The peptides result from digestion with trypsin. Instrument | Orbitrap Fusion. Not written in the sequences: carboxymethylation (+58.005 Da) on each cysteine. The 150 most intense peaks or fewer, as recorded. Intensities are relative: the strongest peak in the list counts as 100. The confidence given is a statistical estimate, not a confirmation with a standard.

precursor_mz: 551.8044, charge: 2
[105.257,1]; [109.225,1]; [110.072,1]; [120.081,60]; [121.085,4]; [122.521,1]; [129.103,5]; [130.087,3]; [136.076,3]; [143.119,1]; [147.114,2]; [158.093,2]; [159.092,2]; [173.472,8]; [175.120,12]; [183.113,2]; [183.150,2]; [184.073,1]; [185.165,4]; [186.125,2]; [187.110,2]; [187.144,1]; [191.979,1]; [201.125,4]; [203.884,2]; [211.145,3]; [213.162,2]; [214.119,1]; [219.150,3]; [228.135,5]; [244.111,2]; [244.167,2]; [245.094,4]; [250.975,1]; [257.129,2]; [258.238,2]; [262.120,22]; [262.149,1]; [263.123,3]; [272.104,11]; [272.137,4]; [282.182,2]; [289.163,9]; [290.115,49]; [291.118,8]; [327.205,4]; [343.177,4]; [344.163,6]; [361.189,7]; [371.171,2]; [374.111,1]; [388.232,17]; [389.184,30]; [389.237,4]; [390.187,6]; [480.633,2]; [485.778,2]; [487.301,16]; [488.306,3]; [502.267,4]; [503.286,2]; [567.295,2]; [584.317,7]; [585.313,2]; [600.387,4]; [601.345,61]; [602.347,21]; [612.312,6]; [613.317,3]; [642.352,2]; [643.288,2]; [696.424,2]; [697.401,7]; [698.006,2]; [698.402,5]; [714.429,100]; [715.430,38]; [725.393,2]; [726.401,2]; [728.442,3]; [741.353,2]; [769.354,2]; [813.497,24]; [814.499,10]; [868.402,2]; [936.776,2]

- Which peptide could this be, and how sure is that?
  KEMLVNVGGR - almost certain, 99%

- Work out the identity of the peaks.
  175.120	y1
289.163	y3
388.232	y4
714.429	y7
389.184	b3
502.267	b4
601.345	b5
158.093	y1-NH3
272.137	y3-NH3
697.401	y7-NH3
584.317	b5-NH3
361.189	a3
185.165	internal LV-CO
186.125	internal VN-CO
213.162	internal LV
214.119	internal VN
327.205	internal LVN
389.237	y4 isotope
390.187	b3 isotope
602.347	b5 isotope
698.402	y7-NH3 isotope
715.430	y7 isotope

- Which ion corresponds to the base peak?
  The peak at m/z 714.429 belongs to y7, i.e. the last 7 residues (LVNVGGR), charge 1+.

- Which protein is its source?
  Potassium voltage-gated channel modifier subfamily G member 4 (A0A8D0XXU4), residues 62 to 71 (not unique: other genes encoding it, 4).